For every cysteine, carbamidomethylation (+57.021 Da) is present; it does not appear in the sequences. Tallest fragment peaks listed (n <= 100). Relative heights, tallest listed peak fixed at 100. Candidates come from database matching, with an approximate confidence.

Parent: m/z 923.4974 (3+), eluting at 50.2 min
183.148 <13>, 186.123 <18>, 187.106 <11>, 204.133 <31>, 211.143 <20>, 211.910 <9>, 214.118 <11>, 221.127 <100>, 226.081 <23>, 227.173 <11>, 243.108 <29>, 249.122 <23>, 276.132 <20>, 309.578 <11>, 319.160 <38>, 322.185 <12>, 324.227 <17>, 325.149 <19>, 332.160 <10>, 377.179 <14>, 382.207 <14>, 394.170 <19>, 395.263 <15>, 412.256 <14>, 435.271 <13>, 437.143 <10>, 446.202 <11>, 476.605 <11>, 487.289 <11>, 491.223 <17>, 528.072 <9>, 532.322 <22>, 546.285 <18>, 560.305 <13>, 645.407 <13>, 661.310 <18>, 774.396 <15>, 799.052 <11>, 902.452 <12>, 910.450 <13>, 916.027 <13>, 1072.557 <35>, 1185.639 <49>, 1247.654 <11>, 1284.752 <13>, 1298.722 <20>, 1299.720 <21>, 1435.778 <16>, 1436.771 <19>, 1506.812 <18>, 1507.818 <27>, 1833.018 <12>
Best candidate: TFQNVSVYPLIAHILGLQIDQVDGK
Assignment confidence: almost certain, 99%
Not ruled out: none in contention
Mods: none; Formula: C127H202N32O37; Cleavages seen: 14 of 24; Protein: Phosphodiesterase I (Fjoh_1841, A5FIV0); Stretches of unproven order: T1-F2, V5-I11, G16-L17, Q21-V22, G24-K25
Assignments: {"a2": 221.13, "y11": 1185.64, "y3": 319.16, "y10": 1072.56, "y2": 204.13, "int. QN": 243.11, "y14 iso1": 1507.82, "b2": 249.12, "int. PLIAH": 532.32, "y12 iso1": 1299.72, "int. PL": 211.14, "int. FQ": 276.13, "y12": 1298.72, "y13 iso1": 1436.77, "y2-H2O": 186.12, "y6": 661.31, "y5": 546.29, "y14": 1506.81, "b4": 491.22, "int. PLI": 324.23, "y13": 1435.78, "y7": 774.40, "int. PLIA": 395.26, "int. LGLQ": 412.26, "b3": 377.18, "int. LIAH": 435.27, "int. PL-CO": 183.15, "int. PLIAHI": 645.41, "int. IAH": 322.19, "y8": 902.45, "int. NV": 214.12, "int. LI": 227.17, "y2-NH3": 187.11, "int. YPLI": 487.29}

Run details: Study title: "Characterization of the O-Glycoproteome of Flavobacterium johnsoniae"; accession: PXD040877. This sample is of Flavobacterium johnsoniae UW101 origin. Recorded for this sample: strain: UW101; material: soluble fraction; extract: SDS-PAGE gel bands, trypsin digest. Peptides were generated by digestion with trypsin. Spectra were acquired on Orbitrap Fusion Lumos.